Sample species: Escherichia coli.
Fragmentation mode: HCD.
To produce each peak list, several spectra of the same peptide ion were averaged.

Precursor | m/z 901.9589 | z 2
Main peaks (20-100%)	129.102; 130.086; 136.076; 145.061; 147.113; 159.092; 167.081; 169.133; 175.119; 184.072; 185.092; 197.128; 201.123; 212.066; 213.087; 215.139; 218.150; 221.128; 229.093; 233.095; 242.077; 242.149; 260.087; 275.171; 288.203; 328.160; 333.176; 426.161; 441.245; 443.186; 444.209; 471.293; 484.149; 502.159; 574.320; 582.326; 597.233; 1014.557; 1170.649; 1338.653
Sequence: NNVDIQEFMIQPVGAK, 0.90
Mods: none; Share of listed intensity explained: 40%; Protein match: Enolase (eno, P0A6P9); Position in protein: 162-177; Protein's organism: Escherichia coli; Order not shown by the fragments: I5-Q11, P12-V13
Peak assignments: y1 = 147.113 | y2 = 218.150 | y3 = 275.171 | y5 = 471.293 | b2 = 229.093 | b3 = 328.160 | b4 = 443.186 | y1-H2O = 129.102 | y1-NH3 = 130.086 | y2-NH3 = 201.123 | y6-NH3 = 582.326 | b2-NH3 = 212.066 | b4-NH3 = 426.161